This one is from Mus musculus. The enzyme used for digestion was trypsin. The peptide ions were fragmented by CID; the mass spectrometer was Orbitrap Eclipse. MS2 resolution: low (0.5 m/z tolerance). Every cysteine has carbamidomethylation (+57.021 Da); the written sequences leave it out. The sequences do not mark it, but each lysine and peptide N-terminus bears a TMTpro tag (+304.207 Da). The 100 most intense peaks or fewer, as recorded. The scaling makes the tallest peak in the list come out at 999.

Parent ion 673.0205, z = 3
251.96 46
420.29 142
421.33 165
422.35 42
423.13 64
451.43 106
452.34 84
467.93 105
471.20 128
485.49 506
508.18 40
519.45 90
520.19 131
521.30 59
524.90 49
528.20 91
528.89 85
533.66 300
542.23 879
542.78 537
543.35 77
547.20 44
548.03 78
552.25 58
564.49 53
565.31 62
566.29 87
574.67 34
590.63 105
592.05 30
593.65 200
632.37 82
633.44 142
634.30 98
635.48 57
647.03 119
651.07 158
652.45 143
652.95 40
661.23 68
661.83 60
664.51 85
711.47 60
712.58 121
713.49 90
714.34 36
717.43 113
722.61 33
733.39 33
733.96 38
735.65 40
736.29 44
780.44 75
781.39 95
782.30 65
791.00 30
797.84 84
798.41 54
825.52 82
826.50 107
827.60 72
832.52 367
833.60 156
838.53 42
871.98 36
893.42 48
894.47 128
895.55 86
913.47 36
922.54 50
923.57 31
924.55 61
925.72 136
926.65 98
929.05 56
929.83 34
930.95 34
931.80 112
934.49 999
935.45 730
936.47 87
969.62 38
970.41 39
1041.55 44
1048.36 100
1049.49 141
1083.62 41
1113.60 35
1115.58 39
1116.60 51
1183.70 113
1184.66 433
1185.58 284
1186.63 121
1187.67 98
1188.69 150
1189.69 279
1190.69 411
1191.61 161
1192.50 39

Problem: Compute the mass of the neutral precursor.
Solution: From (m/z − 1.00728) × 3 we get 2016.040 Da.

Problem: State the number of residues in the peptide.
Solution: It contains 14 residues.

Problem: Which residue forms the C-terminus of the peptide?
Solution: Arginine, i.e. R.

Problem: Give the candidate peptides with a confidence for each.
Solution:
1. LEGIDHNPWVEFTR - 99%

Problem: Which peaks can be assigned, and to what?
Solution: 423.13 [y3]; 467.93 [y7++]; 485.49 [b6++]; 519.45 [a2]; 524.90 [y8++]; 542.23 [b7++]; 547.20 [b2]; 552.25 [y4]; 593.65 [y9++]; 633.44 [y5-H2O]; 651.07 [y10++]; 717.43 [b4]; 733.39 [b10++]; 797.84 [b11++]; 832.52 [b5]; 833.60 [b5 M+1]; 934.49 [y7]; 935.45 [y7 M+1]; 969.62 [b6]; 1048.36 [y8]; 1083.62 [b7]

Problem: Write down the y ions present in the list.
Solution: y3, y4, y7, y8, y9 and y10.